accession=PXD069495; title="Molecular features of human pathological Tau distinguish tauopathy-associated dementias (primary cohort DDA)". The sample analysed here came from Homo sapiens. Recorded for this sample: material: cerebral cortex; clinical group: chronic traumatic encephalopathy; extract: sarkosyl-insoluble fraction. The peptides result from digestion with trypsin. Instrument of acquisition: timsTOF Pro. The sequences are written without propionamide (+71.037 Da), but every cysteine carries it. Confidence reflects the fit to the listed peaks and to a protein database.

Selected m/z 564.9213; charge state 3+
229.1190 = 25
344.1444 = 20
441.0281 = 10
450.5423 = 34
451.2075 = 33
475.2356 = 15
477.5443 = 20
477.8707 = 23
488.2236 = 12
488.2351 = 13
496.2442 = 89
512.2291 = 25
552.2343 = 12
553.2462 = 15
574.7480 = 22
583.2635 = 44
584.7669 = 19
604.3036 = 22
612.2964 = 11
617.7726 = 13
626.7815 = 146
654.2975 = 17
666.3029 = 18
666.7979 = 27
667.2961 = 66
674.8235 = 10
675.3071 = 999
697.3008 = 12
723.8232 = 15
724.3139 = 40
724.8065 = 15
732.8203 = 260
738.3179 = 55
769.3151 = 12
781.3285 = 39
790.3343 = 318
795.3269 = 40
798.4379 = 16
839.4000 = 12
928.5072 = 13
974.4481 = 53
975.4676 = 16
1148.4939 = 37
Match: LDDPSCPRPECYR
How sure: almost certain, 99%
Other possibilities: none
Modifications: only the fixed ones | Theoretical neutral mass: 1691.7396 Da | Error: +1.5 ppm | Backbone bonds with an ion: 8 of 12 | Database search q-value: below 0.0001 | Measured neutral mass: 1691.742 Da | Residues the ladder does not order: P7-R8, P9-E10, C11-R13
Fragment assignments: {"b2": 229.12, "b3": 344.14, "y10^3": 450.54, "y7^2": 496.24, "y3": 512.23, "y8-NH3^2": 574.75, "y8^2": 583.26, "y9-H2O^2": 617.77, "y9^2": 626.78, "internal PRPEC": 654.30, "y10-H2O^2": 666.30, "y10-NH3^2": 666.80, "y10^2": 675.31, "y11-H2O^2": 723.82, "y11-NH3^2": 724.31, "y11^2": 732.82, "y5": 738.32, "y12^2": 790.33, "y7-NH3": 974.45, "y8-NH3": 1148.49}